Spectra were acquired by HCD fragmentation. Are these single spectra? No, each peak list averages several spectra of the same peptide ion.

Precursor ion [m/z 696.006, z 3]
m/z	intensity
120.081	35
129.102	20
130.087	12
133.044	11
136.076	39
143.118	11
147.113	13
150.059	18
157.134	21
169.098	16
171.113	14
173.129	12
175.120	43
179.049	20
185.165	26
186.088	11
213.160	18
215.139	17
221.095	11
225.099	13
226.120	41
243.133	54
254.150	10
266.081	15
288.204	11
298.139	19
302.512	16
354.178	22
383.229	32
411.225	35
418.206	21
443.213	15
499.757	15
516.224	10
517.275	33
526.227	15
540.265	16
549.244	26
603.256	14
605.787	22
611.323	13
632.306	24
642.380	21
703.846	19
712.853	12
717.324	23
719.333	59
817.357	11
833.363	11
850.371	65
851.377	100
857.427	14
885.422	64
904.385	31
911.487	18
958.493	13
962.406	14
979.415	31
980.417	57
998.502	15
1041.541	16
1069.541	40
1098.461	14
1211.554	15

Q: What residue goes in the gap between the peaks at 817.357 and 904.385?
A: Delta = 87.028; match: serine (S) (residue mass 87.032).

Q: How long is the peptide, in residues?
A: 19 residues.

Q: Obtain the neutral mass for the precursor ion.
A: The calculation (m/z − 1.00728) × 3 returns 2084.996 Da.

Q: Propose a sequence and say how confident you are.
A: ENRPGYPAIAISDVSHISC[Carbamidomethyl] (confidence 99%)

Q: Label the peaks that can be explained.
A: 885.42 b8, 1069.54 b10, 136.08 imm Y, 904.39 y8, 717.32 b6, 179.05 y1, 1041.54 a10, 266.08 y2, 499.76 b9(2+), 998.50 b9, 443.21 b8(2+), 857.43 a8, 603.26 y5, 817.36 y7, 133.04 imm C(cam), 516.22 y4

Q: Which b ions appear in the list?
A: b6, b8, b9 and b10.